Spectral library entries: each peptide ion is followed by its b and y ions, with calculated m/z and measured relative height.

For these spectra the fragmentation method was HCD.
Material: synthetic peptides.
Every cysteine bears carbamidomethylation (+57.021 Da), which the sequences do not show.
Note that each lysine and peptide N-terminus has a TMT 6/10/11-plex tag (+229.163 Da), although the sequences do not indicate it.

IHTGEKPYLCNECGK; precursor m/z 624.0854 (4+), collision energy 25
297.1676 220 y3^2
375.5658 70 b6^3
376.2757 290 y1
384.2161 80 b5^2
407.9167 40 b7^3
418.7103 60 y5^2
433.2972 999 y2
462.2711 280 b8^3
480.3132 90 b2
498.7256 130 y6^2
499.9659 320 b9^3
553.3094 340 b10^3
562.8450 529 b6^2
591.3237 410 b11^3
593.3278 939 y3
634.3379 959 b12^3
687.6815 150 b13^3
692.9031 190 b8^2
722.3704 210 y4
749.4451 500 b9^2
829.4604 240 b10^2
836.4134 180 y5
886.4819 230 b11^2
951.0032 300 b12^2
996.4440 80 y6

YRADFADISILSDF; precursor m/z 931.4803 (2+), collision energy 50
166.0863 314 y1
281.1132 70 y2
393.2336 256 b1
534.7692 999 b7^2
549.3347 116 b2
591.3113 12 b8^2
620.3718 70 b3
735.3987 430 b4
882.4671 81 b5
953.5042 105 b6
1068.5311 383 b7
1181.6152 23 b8

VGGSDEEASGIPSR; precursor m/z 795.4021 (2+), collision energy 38
175.1190 802 y1
262.1510 56 y2
329.2386 999 b1
359.2037 943 y3
386.2601 281 b2
443.2816 169 b3
472.2878 127 y4
529.3093 169 y5
530.3136 169 b4
616.3413 155 y6
645.3405 816 b5
687.3784 506 y7
774.3831 394 b6
816.4210 267 y8
903.4257 352 b7
945.4636 619 y9
974.4628 169 b8
1060.4906 84 y10
1061.4949 141 b9
1118.5164 577 b10
1147.5226 56 y11
1204.5441 127 y12
1231.6003 239 b11
1261.5656 549 y13
1415.6852 98 b13

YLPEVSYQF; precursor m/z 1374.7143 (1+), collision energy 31
393.2336 779 b1
506.3176 999 b2
732.4130 709 b4
831.4814 500 b5
869.4039 120 y7
918.5134 320 b6
1081.5768 150 b7
1209.6353 220 b8

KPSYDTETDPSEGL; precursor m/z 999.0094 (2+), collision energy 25
318.1660 10 y3
405.1980 10 y4
502.2508 380 y5
587.4281 130 b1
617.2777 40 y6
640.3503 40 b7^2
690.8742 40 b8^2
718.3254 20 y7
748.3877 999 b9^2
796.9141 50 b10^2
840.4301 110 b11^2
904.9514 390 b12^2
933.4621 170 b13^2
934.5762 10 b4
948.4156 30 y9
1049.6031 70 b5
1150.6509 10 b6
1279.6935 30 b7
1380.7411 30 b8
1410.5907 30 y13
1495.7681 180 b9

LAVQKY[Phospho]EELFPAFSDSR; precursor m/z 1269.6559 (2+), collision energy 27
175.1190 90 y1
262.1510 999 y2
343.2543 160 b1
377.1779 50 y3
414.2914 100 b2
464.2100 130 y4
513.3598 180 b3
611.2784 100 y5
641.4184 100 b4
779.3682 799 y7
926.4366 250 y8
998.6763 60 b5
1039.5208 120 y9
1063.0139 70 y15^2
1098.5325 200 y16^2
1168.5634 60 y10
1370.7485 80 b7
1499.7911 70 b8
1612.8751 130 b9
1759.9436 330 b10
1928.0334 50 b12

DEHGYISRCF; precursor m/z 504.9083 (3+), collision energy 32
166.0863 90 y1
306.1530 649 b3^2
326.1169 60 y2
334.6637 659 b4^2
345.1971 360 b1
416.1954 180 b5^2
472.7374 40 b6^2
474.2397 999 b2
482.2180 50 y3
520.2426 70 y8^2
569.2501 579 y4
594.3040 30 b8^2
611.2986 120 b3
668.3201 270 b4
682.3341 779 y5
831.3834 70 b5
845.3975 440 y6
902.4189 899 y7

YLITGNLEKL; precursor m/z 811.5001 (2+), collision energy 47
393.2336 999 b1
489.3598 150 y2
506.3176 599 b2
618.4024 70 y3
619.4017 180 b3
720.4493 50 b4
777.4708 60 b5
891.5137 110 b6
902.5508 30 y6
1003.5985 20 y7
1004.5978 30 b7
1116.6826 30 y8

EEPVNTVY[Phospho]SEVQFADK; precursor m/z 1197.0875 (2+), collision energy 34
359.2128 360 b1
376.2757 999 y1
488.2554 959 b2
491.3027 250 y2
562.3398 220 y3
585.3082 100 b3
684.3766 270 b4
709.4082 260 y4
798.4195 190 b5
837.4668 210 y5
899.4672 130 b6
936.5352 120 y6
953.4635 10 y14^2
998.5356 120 b7
1065.5778 40 y7
1152.6099 90 y8
1241.5653 40 b8
1395.6395 70 y9
1457.6399 20 b10
1494.7079 20 y10
1556.7083 10 b11
1595.7556 20 y11
1709.7985 20 y12
1905.9197 10 y14

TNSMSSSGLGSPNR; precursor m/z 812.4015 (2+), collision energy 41
175.1190 999 y1
289.1619 49 y2
331.2179 585 b1
386.2146 548 y3
445.2608 390 b2
473.2467 134 y4
530.2681 231 y5
532.2928 609 b3
643.3522 97 y6
663.3333 512 b4
700.3737 207 y7
750.3654 390 b5
787.4057 195 y8
837.3974 280 b6
874.4377 244 y9
924.4294 256 b7
961.4697 426 y10
981.4509 743 b8
1092.5103 244 y11
1094.5349 207 b9
1151.5564 256 b10
1179.5422 268 y12
1238.5884 158 b11
1293.5852 305 y13
1449.6841 305 b13

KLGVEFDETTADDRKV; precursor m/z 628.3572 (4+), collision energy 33
118.0863 30 y1
294.2177 90 b1^2
316.2263 250 y3^2
350.7597 40 b2^2
373.7397 999 y4^2
379.2704 60 b3^2
428.8047 80 b4^2
431.2532 10 y5^2
466.7718 10 y6^2
475.3441 50 y2
493.3260 100 b5^2
566.8602 30 b6^2
567.8195 80 y8^2
587.4281 10 b1
624.3737 400 b7^2
632.3408 140 y9^2
679.3615 10 b14^3
688.8950 90 b8^2
739.4188 60 b9^2
763.3884 60 y11^2
789.9426 20 b10^2
827.9097 40 y12^2
882.9746 210 b12^2
905.9547 20 y14^2
940.4881 30 b13^2
962.4967 20 y15^2

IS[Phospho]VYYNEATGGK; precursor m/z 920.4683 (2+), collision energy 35
343.2543 609 b1
376.2757 999 y1
433.2972 270 y2
490.3187 519 y3
510.2526 90 b2
591.3663 380 y4
662.4034 360 y5
772.3844 90 b4
791.4460 180 y6
905.4890 320 y7
1068.5522 240 y8
1231.6156 330 y9
1330.6841 80 y10